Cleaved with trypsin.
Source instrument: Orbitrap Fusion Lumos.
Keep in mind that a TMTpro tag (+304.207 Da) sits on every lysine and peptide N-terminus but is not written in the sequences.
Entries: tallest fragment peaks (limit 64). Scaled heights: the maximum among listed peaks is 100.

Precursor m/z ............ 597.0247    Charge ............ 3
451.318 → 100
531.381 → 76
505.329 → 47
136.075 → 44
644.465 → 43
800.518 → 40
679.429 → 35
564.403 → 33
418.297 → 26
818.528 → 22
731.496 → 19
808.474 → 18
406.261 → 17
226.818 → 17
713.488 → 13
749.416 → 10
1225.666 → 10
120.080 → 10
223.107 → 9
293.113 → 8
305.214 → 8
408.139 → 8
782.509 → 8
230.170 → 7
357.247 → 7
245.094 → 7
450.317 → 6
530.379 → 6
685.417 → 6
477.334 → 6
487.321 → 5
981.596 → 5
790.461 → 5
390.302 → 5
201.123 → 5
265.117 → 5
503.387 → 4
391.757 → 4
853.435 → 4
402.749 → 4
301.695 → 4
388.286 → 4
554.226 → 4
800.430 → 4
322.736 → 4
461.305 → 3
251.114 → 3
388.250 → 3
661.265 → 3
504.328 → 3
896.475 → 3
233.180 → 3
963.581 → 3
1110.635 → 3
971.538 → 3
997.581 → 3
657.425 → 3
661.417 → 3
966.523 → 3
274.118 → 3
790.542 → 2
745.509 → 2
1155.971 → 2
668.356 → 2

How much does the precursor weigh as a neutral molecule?
The neutral mass is 1788.052 Da, from (m/z − 1.00728) × 3.

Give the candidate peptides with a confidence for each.
- LLISSYEDIK (confident)

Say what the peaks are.
Y immonium	136.075
int IS	201.123
int YE-CO	265.117
int YE	293.113
intact tag	305.214
a(1)+	390.302
int YED	408.139
b(1)+	418.297
y(1)+	451.318
a(2)+	503.387
b(2)+	531.381
y(2)+	564.403
b(3)+	644.465
y(3)-H2O+	661.417
y(3)+	679.429
b(4)-H2O+	713.488
b(4)+	731.496
y(4)-H2O+	790.461
b(5)-H2O+	800.518
y(4)+	808.474
b(5)+	818.528
b(6)-H2O+	963.581
y(5)+	971.538
b(6)+	981.596
b(7)+	1110.635
b(8)+	1225.666